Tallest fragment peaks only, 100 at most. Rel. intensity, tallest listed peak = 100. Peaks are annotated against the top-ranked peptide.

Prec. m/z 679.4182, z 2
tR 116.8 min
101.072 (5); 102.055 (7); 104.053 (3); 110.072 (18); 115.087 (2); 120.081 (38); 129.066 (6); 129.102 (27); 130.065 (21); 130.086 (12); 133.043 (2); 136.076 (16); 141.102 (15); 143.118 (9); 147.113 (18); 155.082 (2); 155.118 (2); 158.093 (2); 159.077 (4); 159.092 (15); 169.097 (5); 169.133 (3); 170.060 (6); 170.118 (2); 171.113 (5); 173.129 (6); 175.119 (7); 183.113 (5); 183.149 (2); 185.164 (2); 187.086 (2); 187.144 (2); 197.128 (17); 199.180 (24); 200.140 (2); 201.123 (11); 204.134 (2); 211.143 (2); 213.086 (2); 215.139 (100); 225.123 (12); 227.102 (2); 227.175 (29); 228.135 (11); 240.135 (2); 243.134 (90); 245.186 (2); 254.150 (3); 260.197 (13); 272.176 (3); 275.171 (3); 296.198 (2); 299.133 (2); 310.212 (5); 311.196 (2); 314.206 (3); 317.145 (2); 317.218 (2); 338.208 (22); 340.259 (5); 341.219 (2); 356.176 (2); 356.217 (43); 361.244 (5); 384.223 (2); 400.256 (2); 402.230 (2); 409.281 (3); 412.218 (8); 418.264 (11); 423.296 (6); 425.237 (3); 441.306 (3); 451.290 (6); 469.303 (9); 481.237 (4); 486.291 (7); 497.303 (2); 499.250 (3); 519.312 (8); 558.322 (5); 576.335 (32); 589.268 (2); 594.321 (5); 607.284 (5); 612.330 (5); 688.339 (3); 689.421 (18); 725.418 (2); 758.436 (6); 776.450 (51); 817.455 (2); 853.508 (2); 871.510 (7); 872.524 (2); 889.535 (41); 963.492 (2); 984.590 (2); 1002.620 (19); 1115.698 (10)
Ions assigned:
147.11  y1 +K
260.20  y2 +I
361.24  y3 +T
418.26  y4 +G
519.31  y5 +T
576.34  y6 +G
689.42  y7 +L
776.45  y8 +S
889.54  y9 +L
1002.62  y10 +L
1115.70  y11 +L
243.13  b2 +EI
356.22  b3 +L
469.30  b4 +L
129.10  y1-H2O
130.09  y1-NH3
400.26  y4-H2O
558.32  y6-H2O
758.44  y8-H2O
225.12  b2-H2O
338.21  b3-H2O
451.29  b4-H2O
102.06  a1
215.14  a2
441.31  a4
143.12  int. LG-CO
159.08  int. GT
171.11  int. LG
173.13  int. LS-CO
183.11  int. LS-H2O
199.18  int. IL-CO
201.12  int. LS
227.18  int. IL
296.20  int. LLS-H2O
314.21  int. LLS
317.15  int. GTGT
340.26  int. ILL
Candidates: {"EILLLSLGTGTIK": "99%"}
Calculated monoisotopic mass: 1356.8228 Da | Precursor mass error: -0.7 ppm | Bonds covered: 11 of 12 | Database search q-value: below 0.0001 | Precursor neutral mass: 1356.822 Da

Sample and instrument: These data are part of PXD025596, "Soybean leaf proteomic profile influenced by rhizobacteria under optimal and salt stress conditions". The sample derives from Glycine max. Sample conditions: material: leaf; setting: growth chamber, vermiculite; time: 28 days after planting. Protease: trypsin. Instrument used: Q Exactive HF.